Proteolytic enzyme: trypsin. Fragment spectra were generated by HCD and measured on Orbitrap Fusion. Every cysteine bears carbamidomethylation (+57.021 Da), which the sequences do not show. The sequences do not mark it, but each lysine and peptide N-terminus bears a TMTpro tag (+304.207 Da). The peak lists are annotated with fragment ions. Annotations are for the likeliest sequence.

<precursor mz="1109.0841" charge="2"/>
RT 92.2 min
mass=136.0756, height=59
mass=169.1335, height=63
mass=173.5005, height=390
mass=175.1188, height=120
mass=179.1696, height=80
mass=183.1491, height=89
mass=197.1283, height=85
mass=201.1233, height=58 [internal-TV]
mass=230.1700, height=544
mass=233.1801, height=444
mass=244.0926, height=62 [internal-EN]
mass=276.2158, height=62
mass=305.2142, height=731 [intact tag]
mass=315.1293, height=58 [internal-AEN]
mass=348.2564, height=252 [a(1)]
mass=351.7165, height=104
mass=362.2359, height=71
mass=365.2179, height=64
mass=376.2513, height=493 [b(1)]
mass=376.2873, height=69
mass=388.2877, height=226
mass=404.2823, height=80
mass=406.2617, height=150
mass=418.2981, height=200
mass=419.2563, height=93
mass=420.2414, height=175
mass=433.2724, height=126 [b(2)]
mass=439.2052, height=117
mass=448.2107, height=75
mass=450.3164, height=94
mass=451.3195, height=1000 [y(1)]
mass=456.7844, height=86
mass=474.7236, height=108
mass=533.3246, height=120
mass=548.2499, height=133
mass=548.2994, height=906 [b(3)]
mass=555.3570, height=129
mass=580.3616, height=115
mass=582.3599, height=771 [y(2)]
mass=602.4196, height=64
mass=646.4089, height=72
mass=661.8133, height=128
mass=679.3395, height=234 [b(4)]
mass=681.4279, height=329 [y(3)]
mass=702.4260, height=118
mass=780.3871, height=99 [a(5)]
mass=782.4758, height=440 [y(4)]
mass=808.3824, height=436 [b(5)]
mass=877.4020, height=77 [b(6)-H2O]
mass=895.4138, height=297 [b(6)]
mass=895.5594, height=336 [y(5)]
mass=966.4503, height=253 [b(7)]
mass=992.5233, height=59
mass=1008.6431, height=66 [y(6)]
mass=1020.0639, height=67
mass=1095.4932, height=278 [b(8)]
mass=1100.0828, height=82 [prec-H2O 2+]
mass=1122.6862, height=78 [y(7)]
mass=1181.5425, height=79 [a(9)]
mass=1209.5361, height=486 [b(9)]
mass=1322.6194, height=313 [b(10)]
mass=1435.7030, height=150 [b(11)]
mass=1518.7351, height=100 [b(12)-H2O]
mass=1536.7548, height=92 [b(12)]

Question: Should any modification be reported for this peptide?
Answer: None.

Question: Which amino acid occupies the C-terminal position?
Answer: Residue: lysine (K).

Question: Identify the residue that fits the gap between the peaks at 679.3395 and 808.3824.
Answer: Spacing 129.0429 -> glutamate (E), residue mass 129.0426.

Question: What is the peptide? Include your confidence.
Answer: AGDMESAENILTVMK
Conf.: highly likely

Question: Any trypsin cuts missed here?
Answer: Zero.

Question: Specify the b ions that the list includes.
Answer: b1, b2, b3, b4, b5, b6, b7, b8, b9, b10, b11 and b12.

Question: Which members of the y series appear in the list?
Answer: y1, y2, y3, y4, y5, y6 and y7.